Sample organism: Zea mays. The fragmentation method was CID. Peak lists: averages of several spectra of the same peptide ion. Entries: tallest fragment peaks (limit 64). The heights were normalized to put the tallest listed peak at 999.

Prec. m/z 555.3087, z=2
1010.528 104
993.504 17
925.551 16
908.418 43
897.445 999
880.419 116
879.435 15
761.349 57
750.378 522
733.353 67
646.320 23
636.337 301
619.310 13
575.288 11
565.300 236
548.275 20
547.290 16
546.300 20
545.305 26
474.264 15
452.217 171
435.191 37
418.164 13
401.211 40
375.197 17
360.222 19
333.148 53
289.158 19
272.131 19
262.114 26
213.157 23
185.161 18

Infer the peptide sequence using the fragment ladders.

A neutral mass of 1108.603 Da follows from the precursor at m/z 555.3087 with charge 2+.

y series from the C-terminal end, starting value H2O + H+ (19.018):
y2 289.158: +270.140 = a gap consistent with N + R
y3 452.217: +163.059 = Y
y4 565.300: +113.083 = L/I
y5 636.337: +71.037 = A
y6 750.378: +114.041 = N
y7 897.445: +147.067 = F
y8 1010.528: +113.083 = L/I
Intact peptide (MH+) less the final y ion: 99.08 = V

With a proton (1.007) as the starting point, the b ladder from the N-terminus reads:
b2 213.157: +212.150 = a gap consistent with L/I + V
b3 360.222: +147.065 = F
b4 474.264: +114.042 = N
b5 545.305: +71.041 = A

Combined: VLFNALY{270.140}. These steps give only the mass of each gap. L = Leu or Ile.

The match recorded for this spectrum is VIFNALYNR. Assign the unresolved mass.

The gap of 270.140 is NR, calculated 270.144.
Its calculated mass is 1108.603 Da, and the precursor gives 1108.603.

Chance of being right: 99%
Identified fragments:
  289.158 y2
  452.217 y3
  565.300 y4
  636.337 y5
  750.378 y6
  897.445 y7
  1010.528 y8
  213.157 b2
  360.222 b3
  474.264 b4
  545.305 b5
  272.131 y2-NH3
  435.191 y3-NH3
  547.290 y4-H2O
  548.275 y4-NH3
  619.310 y5-NH3
  733.353 y6-NH3
  880.419 y7-NH3
  993.504 y8-NH3
  185.161 a2
  546.300 precursor-H2O++
  262.114 FN internal
  333.148 FNA internal
  375.197 IFN internal